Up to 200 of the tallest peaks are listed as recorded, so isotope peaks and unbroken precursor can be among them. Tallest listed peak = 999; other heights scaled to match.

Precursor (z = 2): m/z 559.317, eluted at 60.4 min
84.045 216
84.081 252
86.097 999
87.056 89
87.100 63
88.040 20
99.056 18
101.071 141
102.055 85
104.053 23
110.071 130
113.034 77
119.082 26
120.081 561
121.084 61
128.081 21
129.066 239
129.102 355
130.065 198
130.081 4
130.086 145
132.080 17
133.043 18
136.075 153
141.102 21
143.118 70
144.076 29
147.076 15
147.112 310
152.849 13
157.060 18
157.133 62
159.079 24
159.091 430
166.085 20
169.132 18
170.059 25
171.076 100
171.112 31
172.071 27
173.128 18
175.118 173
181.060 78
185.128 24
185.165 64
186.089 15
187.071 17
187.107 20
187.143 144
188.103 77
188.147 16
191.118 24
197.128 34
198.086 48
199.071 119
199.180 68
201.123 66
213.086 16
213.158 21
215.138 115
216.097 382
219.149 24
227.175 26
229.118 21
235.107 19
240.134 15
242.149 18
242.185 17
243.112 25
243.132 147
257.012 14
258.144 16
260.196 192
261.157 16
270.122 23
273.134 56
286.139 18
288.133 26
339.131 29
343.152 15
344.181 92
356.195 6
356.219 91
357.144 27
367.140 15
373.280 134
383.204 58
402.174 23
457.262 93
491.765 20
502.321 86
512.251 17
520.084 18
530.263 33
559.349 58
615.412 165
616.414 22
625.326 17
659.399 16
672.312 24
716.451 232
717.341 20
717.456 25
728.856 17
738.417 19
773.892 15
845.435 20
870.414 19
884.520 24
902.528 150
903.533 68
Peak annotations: {"147.112": "y1", "260.196": "y2", "373.280": "y3", "502.321": "y4", "716.451": "y6", "902.528": "y7", "216.097": "b2", "402.174": "b3", "129.102": "y1-H2O", "130.086": "y1-NH3", "242.185": "y2-H2O", "884.520": "y7-H2O", "198.086": "b2-H2O", "199.071": "b2-NH3", "188.103": "a2", "187.143": "TL-CO internal", "197.128": "TL-H2O internal", "199.180": "LL-CO internal", "215.138": "TL internal", "227.175": "LL internal", "243.132": "LE internal", "270.122": "WT-H2O internal", "288.133": "WT internal", "344.181": "TLE internal", "356.219": "LEL internal", "457.262": "TLEL internal", "530.263": "WTLE internal", "84.045": "imm. E-H2O", "84.081": "imm. K-NH3", "86.097": "imm. L/I", "87.056": "imm. N", "102.055": "imm. E", "159.091": "imm. W", "87.100": "imm. L/I isotope", "188.147": "TL-CO internal isotope", "717.456": "y6 isotope", "903.533": "y7 isotope"}
Possible peptides: {"TNWTLELLK": "99%"}
Chemical formula: C52H84N12O15
Cleavages seen: 6 of 8
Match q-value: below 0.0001
From protein: AAA+ ATPase domain-containing protein (PTTT1_LOCUS34462, A0A8J9SAK7)
Protein positions: 61-69
Taxon: Phaeodactylum tricornutum
Precursor neutral mass: 1116.619 Da
Stretches of unproven order: T1-N2, T4-L5

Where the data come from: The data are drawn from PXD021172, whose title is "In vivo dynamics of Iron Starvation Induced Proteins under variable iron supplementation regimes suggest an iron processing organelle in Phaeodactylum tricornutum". The sample derives from Phaeodactylum tricornutum. The sample: material: cells. Digestion enzyme: trypsin. Data acquired on Q Exactive Plus.